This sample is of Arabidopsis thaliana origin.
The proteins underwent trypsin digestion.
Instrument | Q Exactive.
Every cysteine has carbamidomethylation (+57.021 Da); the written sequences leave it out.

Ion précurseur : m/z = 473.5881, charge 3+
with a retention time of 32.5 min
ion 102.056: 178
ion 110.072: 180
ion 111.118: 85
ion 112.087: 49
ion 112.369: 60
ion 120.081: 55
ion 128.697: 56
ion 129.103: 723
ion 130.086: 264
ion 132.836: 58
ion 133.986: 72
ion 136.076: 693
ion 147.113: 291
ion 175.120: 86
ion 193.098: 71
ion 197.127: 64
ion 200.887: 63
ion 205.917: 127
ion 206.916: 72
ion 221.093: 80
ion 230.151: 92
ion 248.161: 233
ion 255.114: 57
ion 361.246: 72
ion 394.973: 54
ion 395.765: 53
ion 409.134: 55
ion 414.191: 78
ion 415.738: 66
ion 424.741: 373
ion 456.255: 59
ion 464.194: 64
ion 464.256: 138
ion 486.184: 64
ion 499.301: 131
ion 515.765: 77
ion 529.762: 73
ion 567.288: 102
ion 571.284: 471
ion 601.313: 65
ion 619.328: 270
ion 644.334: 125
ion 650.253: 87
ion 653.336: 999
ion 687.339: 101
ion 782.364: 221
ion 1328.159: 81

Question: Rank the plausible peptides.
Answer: IGERDTKEELTK
Assignment confidence: almost certain

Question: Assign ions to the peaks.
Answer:
102.056 → Imm-E
112.087 → Imm-R-17
129.103 → y1-18
130.086 → y1-17
147.113 → y1
230.151 → y2-18
248.161 → y2
361.246 → y3
415.738 → y7-18^2
424.741 → y7^2
456.255 → b4
529.762 → b9^2
571.284 → b5
619.328 → y5
644.334 → y11-18^2
653.336 → y11^2

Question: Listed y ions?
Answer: y1, y2, y3, y5, y7 and y11.

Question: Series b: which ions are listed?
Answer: b4, b5 and b9.